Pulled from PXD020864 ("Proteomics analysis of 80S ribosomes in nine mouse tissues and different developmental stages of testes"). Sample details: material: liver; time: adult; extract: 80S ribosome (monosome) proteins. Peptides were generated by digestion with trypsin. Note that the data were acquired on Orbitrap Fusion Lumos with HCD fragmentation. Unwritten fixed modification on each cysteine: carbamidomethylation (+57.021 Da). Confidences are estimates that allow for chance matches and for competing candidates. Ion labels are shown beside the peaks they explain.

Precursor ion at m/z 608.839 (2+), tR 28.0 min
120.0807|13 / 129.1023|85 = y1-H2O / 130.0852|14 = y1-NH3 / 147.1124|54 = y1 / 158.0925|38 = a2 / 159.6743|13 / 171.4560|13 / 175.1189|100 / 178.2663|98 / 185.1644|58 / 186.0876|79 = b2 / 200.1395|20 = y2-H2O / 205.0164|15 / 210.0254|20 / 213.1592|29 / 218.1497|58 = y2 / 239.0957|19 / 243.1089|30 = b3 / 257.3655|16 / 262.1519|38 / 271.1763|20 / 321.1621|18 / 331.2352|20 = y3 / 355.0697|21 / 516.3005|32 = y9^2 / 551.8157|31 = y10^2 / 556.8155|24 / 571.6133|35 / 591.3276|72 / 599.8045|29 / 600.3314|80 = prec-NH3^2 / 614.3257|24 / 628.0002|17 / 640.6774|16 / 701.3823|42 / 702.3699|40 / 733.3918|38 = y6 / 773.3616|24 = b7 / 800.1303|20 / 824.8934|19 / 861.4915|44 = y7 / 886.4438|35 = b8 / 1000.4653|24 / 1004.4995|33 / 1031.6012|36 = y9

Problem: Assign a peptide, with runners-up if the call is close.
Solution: NAGLKCELLAK
Posterior probability: 99%

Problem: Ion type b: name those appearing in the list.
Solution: b2, b3, b7 and b8.

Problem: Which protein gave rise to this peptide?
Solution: Cystathionine beta-synthase (Cbs, Q91WT9), residues 95 to 105.

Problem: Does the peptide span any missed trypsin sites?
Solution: Missed after K5; count 1.